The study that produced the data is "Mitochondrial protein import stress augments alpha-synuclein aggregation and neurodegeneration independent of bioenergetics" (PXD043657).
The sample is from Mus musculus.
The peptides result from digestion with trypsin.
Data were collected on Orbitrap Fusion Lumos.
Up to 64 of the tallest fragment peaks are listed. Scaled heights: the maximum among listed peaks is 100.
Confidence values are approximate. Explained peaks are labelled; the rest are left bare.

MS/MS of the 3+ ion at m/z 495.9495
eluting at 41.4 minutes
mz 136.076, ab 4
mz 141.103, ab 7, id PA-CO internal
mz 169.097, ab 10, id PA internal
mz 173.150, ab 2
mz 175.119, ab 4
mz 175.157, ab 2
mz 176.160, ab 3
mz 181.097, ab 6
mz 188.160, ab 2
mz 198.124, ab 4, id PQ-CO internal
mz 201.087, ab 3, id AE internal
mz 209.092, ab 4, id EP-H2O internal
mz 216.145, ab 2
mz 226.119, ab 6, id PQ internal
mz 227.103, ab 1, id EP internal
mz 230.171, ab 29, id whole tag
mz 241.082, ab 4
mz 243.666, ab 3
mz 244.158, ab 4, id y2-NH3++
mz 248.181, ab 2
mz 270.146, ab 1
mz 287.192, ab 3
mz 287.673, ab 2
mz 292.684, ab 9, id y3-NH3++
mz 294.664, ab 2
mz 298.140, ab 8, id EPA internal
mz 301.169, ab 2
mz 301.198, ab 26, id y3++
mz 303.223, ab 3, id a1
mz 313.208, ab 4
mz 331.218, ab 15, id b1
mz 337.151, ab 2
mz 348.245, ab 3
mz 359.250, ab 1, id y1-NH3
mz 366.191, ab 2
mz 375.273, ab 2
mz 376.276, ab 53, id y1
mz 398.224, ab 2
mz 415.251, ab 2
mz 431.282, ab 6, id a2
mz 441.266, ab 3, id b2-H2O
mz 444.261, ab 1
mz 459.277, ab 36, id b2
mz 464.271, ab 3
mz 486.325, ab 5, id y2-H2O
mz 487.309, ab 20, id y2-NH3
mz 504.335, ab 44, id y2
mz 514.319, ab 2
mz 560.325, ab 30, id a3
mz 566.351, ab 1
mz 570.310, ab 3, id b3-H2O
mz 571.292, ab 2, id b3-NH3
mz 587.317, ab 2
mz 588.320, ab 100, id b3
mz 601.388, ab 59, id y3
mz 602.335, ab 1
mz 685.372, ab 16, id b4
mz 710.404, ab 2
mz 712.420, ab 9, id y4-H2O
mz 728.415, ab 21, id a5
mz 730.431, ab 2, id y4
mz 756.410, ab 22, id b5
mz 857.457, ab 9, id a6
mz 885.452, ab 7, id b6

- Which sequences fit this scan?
  [TMT6plex]-TQEPAEPQK[TMT6plex]
Probability correct: 99%